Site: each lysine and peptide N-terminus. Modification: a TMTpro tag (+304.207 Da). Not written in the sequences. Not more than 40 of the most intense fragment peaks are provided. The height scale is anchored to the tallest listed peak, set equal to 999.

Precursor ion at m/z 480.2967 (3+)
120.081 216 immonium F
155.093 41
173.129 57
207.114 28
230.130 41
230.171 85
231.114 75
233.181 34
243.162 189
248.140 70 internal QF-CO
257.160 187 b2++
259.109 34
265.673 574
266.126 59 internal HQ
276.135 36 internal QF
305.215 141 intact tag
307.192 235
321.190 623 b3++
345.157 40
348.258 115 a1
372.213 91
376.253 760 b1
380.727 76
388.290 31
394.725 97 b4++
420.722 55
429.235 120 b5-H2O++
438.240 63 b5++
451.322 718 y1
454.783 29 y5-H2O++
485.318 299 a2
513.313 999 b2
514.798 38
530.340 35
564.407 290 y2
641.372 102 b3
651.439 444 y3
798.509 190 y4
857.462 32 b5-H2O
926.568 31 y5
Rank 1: AHQFSIK, 0.99
Mods: only the fixed ones
Monoisotopic mass: 1437.8589 Da
Mass error: +6.5 ppm
Intensity explained: 76%
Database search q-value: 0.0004
Protein: Serine/threonine-protein kinase MRCK beta (Cdc42bpb, Q7TT50)
Residues: 1026-1032
Residues whose order the peaks leave open: none

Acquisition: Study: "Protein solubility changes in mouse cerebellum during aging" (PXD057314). The analysed material came from Mus musculus. The proteins had been digested by trypsin. Tandem mass spectra were obtained on Orbitrap Exploris 480 by means of HCD fragmentation.